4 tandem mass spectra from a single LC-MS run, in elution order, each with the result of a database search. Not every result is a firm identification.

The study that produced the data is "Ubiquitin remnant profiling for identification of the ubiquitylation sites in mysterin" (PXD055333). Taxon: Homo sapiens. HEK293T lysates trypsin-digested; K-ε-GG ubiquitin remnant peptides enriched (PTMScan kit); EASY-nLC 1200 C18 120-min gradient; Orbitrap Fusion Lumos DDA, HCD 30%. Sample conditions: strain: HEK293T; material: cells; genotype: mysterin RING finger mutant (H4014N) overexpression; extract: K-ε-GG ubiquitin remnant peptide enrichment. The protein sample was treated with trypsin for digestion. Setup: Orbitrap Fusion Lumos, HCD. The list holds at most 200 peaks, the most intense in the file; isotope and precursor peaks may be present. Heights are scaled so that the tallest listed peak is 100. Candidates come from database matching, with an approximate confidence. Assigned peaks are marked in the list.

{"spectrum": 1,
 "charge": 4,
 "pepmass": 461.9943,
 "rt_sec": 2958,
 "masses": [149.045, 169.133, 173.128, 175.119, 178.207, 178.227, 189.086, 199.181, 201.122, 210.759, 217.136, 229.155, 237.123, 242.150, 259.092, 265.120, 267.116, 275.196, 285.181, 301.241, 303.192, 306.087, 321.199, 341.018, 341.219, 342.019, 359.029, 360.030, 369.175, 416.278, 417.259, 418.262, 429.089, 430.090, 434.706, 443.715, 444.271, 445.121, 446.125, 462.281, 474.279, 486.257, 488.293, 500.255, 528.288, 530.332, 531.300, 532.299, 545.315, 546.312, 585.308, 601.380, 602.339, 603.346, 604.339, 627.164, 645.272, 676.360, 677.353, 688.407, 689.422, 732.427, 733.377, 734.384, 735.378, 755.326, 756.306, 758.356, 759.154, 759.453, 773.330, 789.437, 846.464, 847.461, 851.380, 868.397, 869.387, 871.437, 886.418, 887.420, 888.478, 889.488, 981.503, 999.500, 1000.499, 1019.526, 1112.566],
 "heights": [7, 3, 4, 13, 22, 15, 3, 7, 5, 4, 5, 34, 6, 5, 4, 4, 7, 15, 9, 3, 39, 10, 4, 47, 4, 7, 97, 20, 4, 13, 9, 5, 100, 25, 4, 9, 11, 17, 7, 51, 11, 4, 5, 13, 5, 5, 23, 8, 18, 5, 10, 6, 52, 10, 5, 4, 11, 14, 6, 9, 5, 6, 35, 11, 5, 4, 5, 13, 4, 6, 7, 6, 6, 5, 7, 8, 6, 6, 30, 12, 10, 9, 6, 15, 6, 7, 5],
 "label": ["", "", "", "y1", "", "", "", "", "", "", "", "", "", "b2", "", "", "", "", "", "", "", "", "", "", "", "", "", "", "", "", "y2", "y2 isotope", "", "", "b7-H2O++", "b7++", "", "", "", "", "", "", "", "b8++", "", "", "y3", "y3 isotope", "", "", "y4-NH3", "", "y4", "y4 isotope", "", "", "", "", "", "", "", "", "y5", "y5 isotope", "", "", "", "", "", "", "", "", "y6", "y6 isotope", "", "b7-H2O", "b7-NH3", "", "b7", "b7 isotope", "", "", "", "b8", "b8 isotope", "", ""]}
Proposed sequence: IQKEEEEILMANK(gg)R (prob. 99%)
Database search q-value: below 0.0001

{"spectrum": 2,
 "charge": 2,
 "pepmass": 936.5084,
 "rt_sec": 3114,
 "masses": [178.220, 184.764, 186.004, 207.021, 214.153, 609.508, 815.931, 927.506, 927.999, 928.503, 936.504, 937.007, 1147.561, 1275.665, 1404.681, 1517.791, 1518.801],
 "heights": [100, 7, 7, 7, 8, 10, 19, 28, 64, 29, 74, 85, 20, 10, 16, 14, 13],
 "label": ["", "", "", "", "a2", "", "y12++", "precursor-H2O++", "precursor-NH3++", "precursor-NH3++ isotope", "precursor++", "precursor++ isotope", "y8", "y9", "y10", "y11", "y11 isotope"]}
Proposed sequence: QIILEKEETEELK(gg)R (prob. 85%); alternatively another sequence or form (prob. 15%)
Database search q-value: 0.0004

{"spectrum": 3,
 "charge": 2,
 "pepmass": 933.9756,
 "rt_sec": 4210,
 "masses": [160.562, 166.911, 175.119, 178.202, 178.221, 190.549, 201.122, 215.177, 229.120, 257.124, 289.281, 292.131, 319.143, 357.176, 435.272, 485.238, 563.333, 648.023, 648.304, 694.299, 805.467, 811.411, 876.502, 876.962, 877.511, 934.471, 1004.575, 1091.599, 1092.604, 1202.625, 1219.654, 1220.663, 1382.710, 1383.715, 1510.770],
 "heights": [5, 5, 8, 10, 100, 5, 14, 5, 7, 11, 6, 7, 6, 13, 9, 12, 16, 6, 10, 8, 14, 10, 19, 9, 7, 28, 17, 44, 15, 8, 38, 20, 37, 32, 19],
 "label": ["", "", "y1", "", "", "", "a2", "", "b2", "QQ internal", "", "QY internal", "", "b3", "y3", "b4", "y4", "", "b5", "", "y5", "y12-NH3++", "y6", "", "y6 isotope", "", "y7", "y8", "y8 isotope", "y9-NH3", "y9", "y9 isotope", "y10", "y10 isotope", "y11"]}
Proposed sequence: DLQQYQSQAK(gg)QLFR (prob. 99%)
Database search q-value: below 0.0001

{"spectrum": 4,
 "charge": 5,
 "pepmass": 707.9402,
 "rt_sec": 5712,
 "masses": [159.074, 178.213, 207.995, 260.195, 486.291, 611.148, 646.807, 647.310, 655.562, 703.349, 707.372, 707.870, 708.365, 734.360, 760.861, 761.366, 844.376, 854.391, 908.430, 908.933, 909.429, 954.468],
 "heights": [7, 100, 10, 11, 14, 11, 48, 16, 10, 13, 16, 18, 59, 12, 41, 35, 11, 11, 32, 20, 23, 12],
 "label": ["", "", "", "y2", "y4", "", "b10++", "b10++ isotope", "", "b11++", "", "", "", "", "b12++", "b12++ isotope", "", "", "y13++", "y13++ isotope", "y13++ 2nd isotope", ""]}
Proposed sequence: YHQHLQEQLDLDLSPLEYMMK(gg)C(cam)YPEIK (prob. 60%); alternatively another sequence or form (prob. 40%)